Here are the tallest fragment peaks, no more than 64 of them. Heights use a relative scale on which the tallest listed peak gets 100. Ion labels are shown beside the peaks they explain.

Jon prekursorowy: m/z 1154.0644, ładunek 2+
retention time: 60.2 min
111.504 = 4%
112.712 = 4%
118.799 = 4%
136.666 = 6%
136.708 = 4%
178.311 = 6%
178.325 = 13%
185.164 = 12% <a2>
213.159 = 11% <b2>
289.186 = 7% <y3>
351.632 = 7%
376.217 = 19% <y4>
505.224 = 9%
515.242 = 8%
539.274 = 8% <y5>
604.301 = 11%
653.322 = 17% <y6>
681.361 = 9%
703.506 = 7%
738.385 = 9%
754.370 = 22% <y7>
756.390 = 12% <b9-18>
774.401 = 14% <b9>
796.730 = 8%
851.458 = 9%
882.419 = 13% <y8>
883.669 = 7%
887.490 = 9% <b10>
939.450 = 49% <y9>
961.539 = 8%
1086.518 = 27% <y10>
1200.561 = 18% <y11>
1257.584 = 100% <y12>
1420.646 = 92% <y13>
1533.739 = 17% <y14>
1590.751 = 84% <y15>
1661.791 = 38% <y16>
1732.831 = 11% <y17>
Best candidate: VISTSSAAGLYGNFGQTNYSAAK
P(correct): 99%
Modified residues: none | Elemental formula: C101H155N27O35 | Theoretical neutral mass: 2306.1179 Da | Precursor error: -1.6 ppm | Source protein: Peroxisomal hydratase-dehydrogenase-epimerase (MFE2, Q9P4D9) | Species: Yarrowia lipolytica | Neutral mass: 2306.114 Da

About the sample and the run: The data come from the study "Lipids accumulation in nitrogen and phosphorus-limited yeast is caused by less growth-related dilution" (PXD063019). Organisms in this study: Yarrowia lipolytica and Rhodotorula toruloides. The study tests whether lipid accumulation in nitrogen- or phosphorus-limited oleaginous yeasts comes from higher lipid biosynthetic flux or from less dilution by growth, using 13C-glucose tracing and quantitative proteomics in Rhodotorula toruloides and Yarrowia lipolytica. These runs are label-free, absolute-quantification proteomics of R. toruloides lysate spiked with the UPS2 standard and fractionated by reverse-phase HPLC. Experimental condition: strain: IFO0880; material: cells; method: label-free data-dependent acquisition, Orbitrap Fusion Lumos. Cleavage enzyme: trypsin. Fragment ions were generated by HCD.